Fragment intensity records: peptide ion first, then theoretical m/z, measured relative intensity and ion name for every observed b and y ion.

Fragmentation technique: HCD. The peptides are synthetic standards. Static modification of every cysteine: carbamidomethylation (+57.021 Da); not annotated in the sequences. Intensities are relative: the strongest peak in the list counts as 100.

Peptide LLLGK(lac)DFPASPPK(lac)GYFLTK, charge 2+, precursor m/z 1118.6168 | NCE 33
147.113 8 y1+
227.175 35 b2+
248.160 9 y2+
361.245 7 y3+
508.313 10 y4+
561.813 4 y9++
597.397 5 b5+
605.329 5 y10++
671.376 6 y5+
712.424 5 b6+
728.398 14 y6+
928.514 4 y7+
1025.567 26 y8+
1122.619 100 y9+
1209.651 17 y10+
1280.688 7 y11+
1377.741 48 y12+
1524.810 8 y13+
1639.837 6 y14+

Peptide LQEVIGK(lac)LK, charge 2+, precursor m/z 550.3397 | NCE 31
147.113 22 y1+
242.150 72 b2+
260.197 24 y2+
315.713 3 y5++
365.247 6 y6++
371.193 38 b3+
420.745 3 b7++
460.313 9 y3+
477.287 5 b8++
493.798 7 y8++
517.334 31 y4+
630.419 49 y5+
640.366 1 b6+
729.487 37 y6+
858.529 100 y7+
986.588 7 y8+

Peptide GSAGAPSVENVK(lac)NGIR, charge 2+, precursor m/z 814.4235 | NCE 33
145.061 2 b2+
175.119 10 y1+
216.098 4 b3+
273.119 8 b4+
288.203 1 y2+
344.156 7 b5+
345.224 4 y3+
459.267 9 y4+
528.241 1 b7+
627.310 1 b8+
642.849 25 y11++
659.383 16 y5+
758.452 7 y6+
872.495 18 y7+
1001.537 28 y8+
1100.606 15 y9+
1187.638 17 y10+
1284.691 100 y11+
1355.728 3 y12+
1412.749 4 y13+

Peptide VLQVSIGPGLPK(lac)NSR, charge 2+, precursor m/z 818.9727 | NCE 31
175.119 17 y1+
213.160 17 b2+
262.151 9 y2+
341.218 54 b3+
376.194 5 y3+
422.238 2 y7++
440.287 8 b4+
470.764 1 y8++
499.275 6 y9++
527.319 7 b5+
576.310 2 y4+
631.379 1 b12++
640.403 2 b6+
673.363 44 y5+
697.424 1 b7+
786.447 6 y6+
843.468 3 y7+
851.499 1 b9+
940.521 67 y8+
997.543 100 y9+
1110.627 16 y10+
1197.659 43 y11+
1261.751 1 b12+
1296.727 16 y12+
1424.786 2 y13+

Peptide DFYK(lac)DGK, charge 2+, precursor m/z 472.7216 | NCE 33
147.113 74 y1+
204.134 52 y2+
263.103 37 b2+
319.161 54 y3+
341.674 4 y5++
519.277 71 y4+
682.341 100 y5+
829.409 3 y6+

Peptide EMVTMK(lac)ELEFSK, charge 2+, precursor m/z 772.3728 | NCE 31
147.113 94 y1+
234.145 35 y2+
261.090 100 b2+
360.159 28 b3+
381.213 30 y3+
461.206 42 b4+
510.256 9 y4+
542.273 28 y8++
582.270 2 b9++
623.340 66 y5+
642.331 50 y10++
699.320 8 b11++
707.851 1 y11++
752.383 32 y6+
921.406 1 b7+
952.499 70 y7+
1083.539 38 y8+
1163.532 5 b9+
1184.587 75 y9+
1283.655 14 y10+
1414.696 7 y11+